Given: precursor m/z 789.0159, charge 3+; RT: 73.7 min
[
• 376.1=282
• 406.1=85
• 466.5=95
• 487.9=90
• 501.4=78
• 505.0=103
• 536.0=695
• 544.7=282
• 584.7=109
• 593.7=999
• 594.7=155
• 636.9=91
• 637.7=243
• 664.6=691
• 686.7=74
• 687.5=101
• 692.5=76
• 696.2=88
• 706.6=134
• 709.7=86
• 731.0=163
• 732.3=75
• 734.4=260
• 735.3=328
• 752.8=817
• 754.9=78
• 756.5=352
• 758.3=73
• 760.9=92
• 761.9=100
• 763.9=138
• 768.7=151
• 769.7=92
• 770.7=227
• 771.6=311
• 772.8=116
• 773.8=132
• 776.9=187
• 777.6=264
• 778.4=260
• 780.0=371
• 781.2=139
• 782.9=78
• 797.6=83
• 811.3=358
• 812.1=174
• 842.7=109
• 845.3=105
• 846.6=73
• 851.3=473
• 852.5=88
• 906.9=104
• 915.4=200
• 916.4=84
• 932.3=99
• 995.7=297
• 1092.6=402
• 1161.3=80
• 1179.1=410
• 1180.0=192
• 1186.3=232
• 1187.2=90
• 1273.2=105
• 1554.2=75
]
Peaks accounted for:
- y1, 376.1
- y4++, 406.1
- b2, 505.0
- y2, 536.0
- y7-H2O++, 584.7
- y7++, 593.7
- y8++, 637.7
- b10++, 696.2
- b4, 731.0
- y10++, 760.9
- b11-H2O++, 768.7
- b11++, 777.6
- precursor-H2O+++, 782.9
- y4, 811.3
- y4 13C, 812.1
- b5, 845.3
- b12++, 851.3
- b13++ or b6-NH3, 915.4
- b6, 932.3
- b14++, 995.7
- b8-H2O, 1161.3
- b8, 1179.1
- b8 13C, 1180.0
- y7, 1186.3
- y7 13C, 1187.2
Leading candidate: (+229.16)-DC(+57.02)PENSC(+57.02)SPDYFQC(+57.02)K(+229.16) (confident, 99%)
Modified residues: a TMT 6/10/11-plex tag on the N-terminus, carbamidomethylation on C2, carbamidomethylation on C7, carbamidomethylation on C14 and a TMT 6/10/11-plex tag on K15; Molecular formula: C93[13C]8H151N23[15N]2O34S3; Theoretical neutral mass: 2364.0226 Da; Precursor error: +1.4 ppm; Share of listed intensity explained: 46%; Observed mass: 2364.026 Da; Order not fixed by the main ion series: D1-C2, P3-E4, P9-D10

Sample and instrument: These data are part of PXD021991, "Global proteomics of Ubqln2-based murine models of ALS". The study's record names Homo sapiens and Mus musculus. Sample details: material: hippocampus; tmt channels: Ubqln2 knockout and wild type littermates mixed; method: TMT10-plex SPS-MS3, Orbitrap Fusion; fraction: 9. Enzyme used for proteolysis: trypsin. Fragmentation = CID. Fragment masses are of low resolution, good to about 0.5 m/z.